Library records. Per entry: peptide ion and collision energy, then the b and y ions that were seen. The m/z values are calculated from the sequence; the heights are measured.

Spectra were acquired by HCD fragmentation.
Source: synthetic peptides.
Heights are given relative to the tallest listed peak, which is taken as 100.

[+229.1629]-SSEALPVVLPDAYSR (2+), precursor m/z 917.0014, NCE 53
(175.119 32) y1; (262.151 9) y2; (317.202 30) b1; (404.234 32) b2; (425.214 4) y3;
(496.251 29) y4; (533.277 100) b3; (604.314 65) b4; (708.331 3) y6; (717.398 29) b5;
(814.451 3) b6; (821.415 1) y7; (913.519 3) b7

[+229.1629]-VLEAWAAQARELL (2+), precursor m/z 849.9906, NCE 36
(132.102 3) y1; (245.186 4) y2; (329.239 100) b1; (442.323 43) b2; (530.330 5) y4;
(571.365 62) b3; (601.367 9) y5; (642.402 51) b4; (663.380 20) b10^2; (727.901 21) b11^2;
(729.425 6) y6; (784.443 14) b12^2; (800.462 22) y7; (828.482 32) b5; (871.500 25) y8;
(899.519 32) b6; (970.556 19) b7; (1057.579 24) y9; (1098.615 10) b8; (1128.616 37) y10;
(1169.652 4) b9; (1257.659 29) y11; (1370.743 46) y12

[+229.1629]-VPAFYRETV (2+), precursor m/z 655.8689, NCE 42
(118.086 4) y1; (219.134 8) y2; (329.239 100) b1; (426.291 3) b2; (482.284 5) b6^2;
(497.328 33) b3; (504.278 6) y4; (546.806 2) b7^2; (644.397 36) b4; (667.341 5) y5;
(807.460 7) b5; (814.409 6) y6; (885.446 10) y7; (982.499 61) y8